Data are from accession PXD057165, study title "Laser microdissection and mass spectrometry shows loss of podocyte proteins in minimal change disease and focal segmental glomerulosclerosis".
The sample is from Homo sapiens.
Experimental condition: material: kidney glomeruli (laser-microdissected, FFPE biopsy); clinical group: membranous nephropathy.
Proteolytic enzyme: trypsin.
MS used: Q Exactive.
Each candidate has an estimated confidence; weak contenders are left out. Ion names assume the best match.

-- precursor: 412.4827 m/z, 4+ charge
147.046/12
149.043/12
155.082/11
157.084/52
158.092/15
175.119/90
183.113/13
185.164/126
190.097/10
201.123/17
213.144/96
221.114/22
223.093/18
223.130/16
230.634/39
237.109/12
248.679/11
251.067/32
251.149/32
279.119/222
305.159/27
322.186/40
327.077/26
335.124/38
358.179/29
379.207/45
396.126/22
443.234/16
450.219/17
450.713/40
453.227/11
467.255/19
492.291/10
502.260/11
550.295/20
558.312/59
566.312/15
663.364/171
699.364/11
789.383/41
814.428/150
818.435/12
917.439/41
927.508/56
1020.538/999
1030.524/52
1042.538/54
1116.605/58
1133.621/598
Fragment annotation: {"175.119": "y1 +R", "443.234": "y5", "814.428": "y9", "927.508": "y10 +L", "1042.538": "y11 +D", "251.149": "b2 +LH", "379.207": "b3 +Q", "492.291": "b4 +L", "158.092": "y1-NH3", "1116.605": "b10-NH3", "558.312": "b10-H2O++"}
Likeliest peptide: LHQLLDLSGRAPGGGR, 99%
Molecular formula: C70H119N25O21
Precursor mass error: +0.3 ppm
Cleavages seen: 8 of 15
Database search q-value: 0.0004
Order taken from the database: L1-H2, S8-A11, P12-G15